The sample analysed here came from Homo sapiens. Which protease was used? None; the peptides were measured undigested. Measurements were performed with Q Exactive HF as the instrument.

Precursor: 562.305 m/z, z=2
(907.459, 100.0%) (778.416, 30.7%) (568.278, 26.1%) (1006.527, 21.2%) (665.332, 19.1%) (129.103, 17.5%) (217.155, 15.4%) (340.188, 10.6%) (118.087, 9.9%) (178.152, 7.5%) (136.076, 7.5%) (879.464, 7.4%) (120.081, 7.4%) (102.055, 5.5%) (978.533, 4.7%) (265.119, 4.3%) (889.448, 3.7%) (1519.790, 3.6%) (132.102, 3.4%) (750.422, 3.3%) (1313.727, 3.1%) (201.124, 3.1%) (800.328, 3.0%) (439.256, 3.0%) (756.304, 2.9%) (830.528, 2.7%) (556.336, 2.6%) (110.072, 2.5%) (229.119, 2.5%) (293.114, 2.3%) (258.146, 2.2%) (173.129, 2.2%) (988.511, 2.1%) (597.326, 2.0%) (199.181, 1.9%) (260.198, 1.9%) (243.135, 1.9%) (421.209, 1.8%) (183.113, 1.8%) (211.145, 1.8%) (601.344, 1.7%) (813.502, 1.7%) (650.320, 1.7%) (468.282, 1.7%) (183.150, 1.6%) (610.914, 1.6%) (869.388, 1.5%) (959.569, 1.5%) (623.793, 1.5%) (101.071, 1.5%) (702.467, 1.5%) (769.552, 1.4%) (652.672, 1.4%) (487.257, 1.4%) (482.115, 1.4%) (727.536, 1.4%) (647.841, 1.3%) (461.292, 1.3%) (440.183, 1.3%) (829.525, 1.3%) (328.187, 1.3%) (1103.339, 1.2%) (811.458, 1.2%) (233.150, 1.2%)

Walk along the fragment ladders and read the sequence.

The 2+ precursor at m/z 562.305 corresponds to a neutral mass of 1122.595 Da.

y fragments, read from the C-terminus, starting with one water and one proton (19.018):
y1 118.087: +99.069 = V
y2 217.155: +99.068 = V
y ion 556.336: +339.181 = a gap that this step does not resolve
Step from the last y ion to MH+: 567.27 = a gap that this step does not resolve

Reading from the N-terminal end, the b series starts at a proton (1.007):
b2 258.146: +257.139 = a gap consistent with E + K, or R + T
b3 421.209: +163.063 = Y
b4 568.278: +147.069 = F
b5 665.332: +97.054 = P
b6 778.416: +113.084 = L/I
b7 907.459: +129.043 = E
b8 1006.527: +99.068 = V
Remaining mass between the last b ion and MH+ - H2O: 99.07 = V

What the steps support is [257.139 Da]YFPLEVV; they leave the rest open. L = Leu or Ile.

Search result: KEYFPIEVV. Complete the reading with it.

KE weighs 257.138, for the gap of 257.139.
Its calculated mass is 1122.596 Da, and the precursor gives 1122.595.

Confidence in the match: high
Assigned peaks: y1 at 118.087; y2 at 217.155; y5 at 556.336; b2 at 258.146; b3 at 421.209; b4 at 568.278; b5 at 665.332; b6 at 778.416; b7 at 907.459; b8 at 1006.527; y3-H2O at 328.187; b7-H2O at 889.448; b8-H2O at 988.511; a6 at 750.422; a7 at 879.464; a8 at 978.533; internal PI-CO at 183.150; internal EV-CO at 201.124; internal PI at 211.145; internal EV at 229.119; internal IE at 243.135; internal EY-CO at 265.119; internal EY at 293.114; internal PIE at 340.188; internal PIEV at 439.256; internal EYF at 440.183; internal FPIE at 487.257; imm(E) at 102.055; imm(F) at 120.081; imm(Y) at 136.076